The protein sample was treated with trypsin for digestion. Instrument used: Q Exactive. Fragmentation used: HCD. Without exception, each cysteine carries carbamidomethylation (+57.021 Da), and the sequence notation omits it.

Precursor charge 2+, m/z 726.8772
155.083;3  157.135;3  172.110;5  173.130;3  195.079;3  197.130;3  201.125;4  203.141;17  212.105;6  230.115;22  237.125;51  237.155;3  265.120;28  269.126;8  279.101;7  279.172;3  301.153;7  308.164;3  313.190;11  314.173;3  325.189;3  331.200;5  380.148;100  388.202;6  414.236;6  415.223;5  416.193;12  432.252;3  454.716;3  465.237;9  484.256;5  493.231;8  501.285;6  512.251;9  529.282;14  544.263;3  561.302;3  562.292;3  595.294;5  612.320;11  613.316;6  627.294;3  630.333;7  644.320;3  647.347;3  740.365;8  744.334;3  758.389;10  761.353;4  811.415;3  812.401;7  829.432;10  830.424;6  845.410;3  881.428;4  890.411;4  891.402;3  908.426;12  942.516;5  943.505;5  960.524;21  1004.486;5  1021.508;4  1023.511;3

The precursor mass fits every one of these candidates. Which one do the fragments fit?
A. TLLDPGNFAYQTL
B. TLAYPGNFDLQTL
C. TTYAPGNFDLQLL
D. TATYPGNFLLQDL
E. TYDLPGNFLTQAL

E, TYDLPGNFLTQAL.

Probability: 99%
Peak annotations: y2 at 203.141; y3 at 331.200; y4 at 432.252; y9 at 960.524; b2 at 265.120; b3 at 380.148; b4 at 493.231; b7 at 761.353; b8 at 908.426; b9 at 1021.508; y3-18 at 313.190; y3-17 at 314.173; y4-18 at 414.236; y4-17 at 415.223; y9-18 at 942.516; y9-17 at 943.505; b7-17 at 744.334; b8-18 at 890.411; b8-17 at 891.402; b9-17 at 1004.486; a2 at 237.125; a4 at 465.237; internal PG at 155.083; internal TQ-18 at 212.105; internal TQ at 230.115; internal PGN at 269.126; internal YD at 279.101; internal TQA at 301.153; internal PGNF at 416.193; internal PGNFL at 529.282; internal PGNFLT at 630.333